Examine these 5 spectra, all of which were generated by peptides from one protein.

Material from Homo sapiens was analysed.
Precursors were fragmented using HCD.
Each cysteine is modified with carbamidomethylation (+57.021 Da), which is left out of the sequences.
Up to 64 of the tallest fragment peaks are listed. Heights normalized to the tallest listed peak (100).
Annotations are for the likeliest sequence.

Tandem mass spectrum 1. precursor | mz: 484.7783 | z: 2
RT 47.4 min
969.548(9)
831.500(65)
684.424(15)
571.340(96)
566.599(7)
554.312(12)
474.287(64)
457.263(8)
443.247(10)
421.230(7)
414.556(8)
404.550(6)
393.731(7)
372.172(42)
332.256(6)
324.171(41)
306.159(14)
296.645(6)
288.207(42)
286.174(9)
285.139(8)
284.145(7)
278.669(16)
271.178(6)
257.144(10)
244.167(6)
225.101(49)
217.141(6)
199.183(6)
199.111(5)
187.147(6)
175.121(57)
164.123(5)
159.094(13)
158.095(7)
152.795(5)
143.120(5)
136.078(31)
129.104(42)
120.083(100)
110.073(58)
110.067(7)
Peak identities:
y1 +R 175.121
y2 +I 288.207
y3 +W 474.287
y4 +P 571.340
y4^2 286.174
y5 +L 684.424
y6 +F 831.500
b2 +HF 285.139
y1-17 158.095
y2-17 271.178
y3-17 457.263
y4-17 554.312
a2 257.144
int PW 284.145
immonium H 110.073
immonium F 120.083
immonium W 159.094
Plausible peptides: {"HFLPWIR": 0.90}

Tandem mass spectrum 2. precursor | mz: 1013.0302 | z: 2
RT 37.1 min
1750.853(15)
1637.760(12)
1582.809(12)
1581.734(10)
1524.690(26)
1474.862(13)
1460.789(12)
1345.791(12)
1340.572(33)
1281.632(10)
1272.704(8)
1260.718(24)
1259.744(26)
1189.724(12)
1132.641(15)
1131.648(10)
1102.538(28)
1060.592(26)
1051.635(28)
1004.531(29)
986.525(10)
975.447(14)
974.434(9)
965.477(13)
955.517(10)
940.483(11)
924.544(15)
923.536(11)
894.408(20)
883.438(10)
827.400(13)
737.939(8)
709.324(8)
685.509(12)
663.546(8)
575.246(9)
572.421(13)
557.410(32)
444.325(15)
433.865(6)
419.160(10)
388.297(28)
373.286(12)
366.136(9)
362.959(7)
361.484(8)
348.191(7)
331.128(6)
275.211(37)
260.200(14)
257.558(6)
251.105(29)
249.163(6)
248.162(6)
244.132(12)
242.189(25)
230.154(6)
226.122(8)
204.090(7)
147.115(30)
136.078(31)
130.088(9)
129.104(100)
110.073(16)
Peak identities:
y1 +K 147.115
y2 +L 260.200
y3 +L 373.286
y4 +A 444.325
y5 +I 557.410
y8 +HND 923.536
y9 +H 1060.592
y10 +A 1131.648
y12 +TL 1345.791
y13 +D 1460.789
b2 +KD 244.132
b8 894.408
b9 +A 965.477
b10 +H 1102.538
b14 1581.734
b16^2 +AL 883.438
y1-18 129.104
y1-17 130.088
y2-18 242.189
y17-17^2 940.483
b2-18 226.122
p-17^2 1004.531
int DYS 366.136
immonium H 110.073
immonium Y 136.078
Plausible peptides: {"KDYSADTLAHHNDIALLK": 0.99}

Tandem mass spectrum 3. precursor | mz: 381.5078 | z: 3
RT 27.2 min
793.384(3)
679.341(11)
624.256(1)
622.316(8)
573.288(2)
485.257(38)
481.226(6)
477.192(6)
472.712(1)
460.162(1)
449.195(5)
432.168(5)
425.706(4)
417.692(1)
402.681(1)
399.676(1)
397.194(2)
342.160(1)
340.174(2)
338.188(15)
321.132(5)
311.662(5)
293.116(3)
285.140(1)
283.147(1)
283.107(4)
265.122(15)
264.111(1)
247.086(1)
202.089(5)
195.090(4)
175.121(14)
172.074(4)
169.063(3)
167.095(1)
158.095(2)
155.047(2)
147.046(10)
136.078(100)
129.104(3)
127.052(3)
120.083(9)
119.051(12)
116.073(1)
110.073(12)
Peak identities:
y1 +R 175.121
y2 +Y 338.188
y3 +F 485.257
y4 +H 622.316
y4^2 311.662
y5 +G 679.341
y5^2 340.174
y6 +N 793.384
y6^2 397.194
y7^2 +G 425.706
b2 +YE 293.116
y1-17 158.095
y8-18^2 481.226
a2 265.122
int GH-28 167.095
int GN 172.074
int GH 195.090
int HF 285.140
int GHF 342.160
immonium H 110.073
immonium F 120.083
immonium Y 136.078
Plausible peptides: {"YEGNGHFYR": 0.99}

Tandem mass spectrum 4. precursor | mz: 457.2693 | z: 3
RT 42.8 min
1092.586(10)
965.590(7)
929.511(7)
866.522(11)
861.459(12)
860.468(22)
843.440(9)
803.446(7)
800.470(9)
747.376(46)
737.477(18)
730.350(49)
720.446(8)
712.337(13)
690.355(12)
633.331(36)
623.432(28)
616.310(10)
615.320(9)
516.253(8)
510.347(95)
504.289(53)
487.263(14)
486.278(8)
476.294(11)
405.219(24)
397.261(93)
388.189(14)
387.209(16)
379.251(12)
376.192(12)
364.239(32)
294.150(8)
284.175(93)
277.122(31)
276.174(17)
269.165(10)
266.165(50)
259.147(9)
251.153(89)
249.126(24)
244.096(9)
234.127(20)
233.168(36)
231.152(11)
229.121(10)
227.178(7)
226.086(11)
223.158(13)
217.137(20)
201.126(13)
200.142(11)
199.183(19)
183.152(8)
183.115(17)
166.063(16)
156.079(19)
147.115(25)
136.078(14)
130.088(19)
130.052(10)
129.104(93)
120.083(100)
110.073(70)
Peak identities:
y1 +K 147.115
y2 +H 284.175
y3 +L 397.261
y4 +I 510.347
y5 +L 623.432
y6 +N 737.477
y7 +E 866.522
y8 +V 965.590
b2 +KF 276.174
b3 +E 405.219
b4 +V 504.289
b5 +E 633.331
b6 +N 747.376
b7 +L 860.468
y1-18 129.104
y1-17 130.088
y2-18 266.165
y3-18 379.251
y6-17 720.446
b2-17 259.147
b3-18 387.209
b3-17 388.189
b4-18 486.278
b4-17 487.263
b5-18 615.320
b5-17 616.310
b6-17 730.350
b7-17 843.440
a4 476.294
int LI-28 199.183
int EV-28 201.126
int LH-28 223.158
int EN-18 226.086
int LI 227.178
int EV 229.121
int EN 244.096
int FE-28 249.126
int LH 251.153
int FE 277.122
int ILH 364.239
int FEV 376.192
immonium H 110.073
immonium F 120.083
Plausible peptides: {"KFEVENLILHK": 0.99}

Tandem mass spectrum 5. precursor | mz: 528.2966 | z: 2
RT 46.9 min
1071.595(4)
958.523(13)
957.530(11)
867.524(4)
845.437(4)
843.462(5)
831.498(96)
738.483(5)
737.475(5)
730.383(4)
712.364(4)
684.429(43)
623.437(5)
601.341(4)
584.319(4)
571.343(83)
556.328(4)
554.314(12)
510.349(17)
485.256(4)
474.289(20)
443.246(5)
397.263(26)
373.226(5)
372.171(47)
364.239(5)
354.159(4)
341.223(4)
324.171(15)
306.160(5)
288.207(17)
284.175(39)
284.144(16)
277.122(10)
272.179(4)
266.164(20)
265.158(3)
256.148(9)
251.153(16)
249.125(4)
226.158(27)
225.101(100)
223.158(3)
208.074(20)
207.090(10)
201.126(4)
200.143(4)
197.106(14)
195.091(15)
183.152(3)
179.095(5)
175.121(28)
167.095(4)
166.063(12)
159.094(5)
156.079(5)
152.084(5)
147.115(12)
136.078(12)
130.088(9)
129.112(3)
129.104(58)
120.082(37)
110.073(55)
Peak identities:
y1 +R 175.121
y2 +I 288.207
y3 +W 474.289
y4 +P 571.343
y5 +L 684.429
y6 +F 831.498
b2 +SH 225.101
b3 +F 372.171
b4 +L 485.256
y4-17 554.314
b2-18 207.090
b3-18 354.159
a2 197.106
int PW-28 256.148
int PW 284.144
immonium H 110.073
immonium F 120.082
immonium W 159.094
Plausible peptides: {"SHFLPWIR": 0.99}

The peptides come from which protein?
Urokinase-type plasminogen activator (PLAU, P00749).

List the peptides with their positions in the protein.
YEGNGHFYR (71-79), KFEVENLILHK (253-263), KDYSADTLAHHNDIALLK (263-280), SHFLPWIR (413-420), HFLPWIR (414-420).

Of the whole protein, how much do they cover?
They account for 45 of the protein's 431 residues (10%).